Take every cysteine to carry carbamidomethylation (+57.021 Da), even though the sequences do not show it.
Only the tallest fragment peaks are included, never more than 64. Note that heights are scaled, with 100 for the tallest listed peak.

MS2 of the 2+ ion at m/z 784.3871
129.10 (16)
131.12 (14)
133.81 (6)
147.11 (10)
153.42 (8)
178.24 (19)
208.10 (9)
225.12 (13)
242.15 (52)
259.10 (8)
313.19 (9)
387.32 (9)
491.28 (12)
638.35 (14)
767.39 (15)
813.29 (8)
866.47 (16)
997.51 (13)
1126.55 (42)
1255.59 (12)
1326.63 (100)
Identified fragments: 129.10 [y1-H2O], 147.11 [y1], 225.12 [b2-NH3], 242.15 [b2], 313.19 [b3], 1126.55 [y9], 1255.59 [y10], 1326.63 [y11]
Plausible peptides:
  LQAEVDTLEMQYK (90%)
Mods: none
Precursor error: -0.2 ppm
Share of listed intensity explained: 62%
Bonds covered: 4 of 12
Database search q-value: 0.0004
Protein: non-specific serine/threonine protein kinase (LOC113507599, A0A7E5WZD4)
Location: 712-724
Taxon: Trichoplusia ni
Neutral mass: 1566.760 Da
Order not fixed by the main ion series: L1-Q2, V5-Y12

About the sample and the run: The study's record names Spodoptera frugiperda and Trichoplusia ni. Sample conditions: strain: High Five; material: cells; extract: tryptic peptides, high pH reversed-phase prefractionated; method: MaxQuant Andromeda peak list, HCD FTMS. Digestion protease: trypsin. The peak lists were processed by MaxQuant, which moves fragments of known charge to their 1+ m/z.